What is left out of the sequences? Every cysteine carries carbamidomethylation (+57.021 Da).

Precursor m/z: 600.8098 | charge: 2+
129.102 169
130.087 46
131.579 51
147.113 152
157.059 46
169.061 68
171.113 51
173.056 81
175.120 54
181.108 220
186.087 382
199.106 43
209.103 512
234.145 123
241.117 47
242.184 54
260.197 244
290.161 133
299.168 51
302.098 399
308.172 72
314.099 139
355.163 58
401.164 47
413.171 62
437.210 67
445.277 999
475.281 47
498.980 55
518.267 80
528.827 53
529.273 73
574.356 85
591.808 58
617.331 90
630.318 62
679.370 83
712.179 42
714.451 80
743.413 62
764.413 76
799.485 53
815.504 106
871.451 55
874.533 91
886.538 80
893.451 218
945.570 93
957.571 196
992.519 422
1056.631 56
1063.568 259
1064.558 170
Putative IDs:
- HAVEFVASNAR (prob. 99%)
Calculated mass: 1199.6047 Da
Error: +0.3 ppm
Explained intensity: 32%
Backbone bonds with an ion: 7 of 10
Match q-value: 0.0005
Source protein: L-aspartate oxidase (nadB, Q8XA23)
Species: Escherichia coli
Neutral mass: 1199.605 Da
Matched peaks:
mz,ion
175.120,y1
181.108,a2
209.103,b2
290.161,b3-H2O
308.172,b3
437.210,b4
518.267,y5
591.808,precursor-H2O++
617.331,y6
764.413,y7
893.451,y8
992.519,y9
1063.568,y10

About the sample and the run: Species in the dataset: Escherichia coli and Saccharomyces cerevisiae. Sample details: material: recombinant Trx-Pol32 RBM (aa 248-264) fusion protein expressed in E. coli; treatment: in vitro kinase reaction with TAP-tagged Cka2. For digestion, trypsin was used. MS instrument: Orbitrap Exploris 480 | fragmentation: HCD.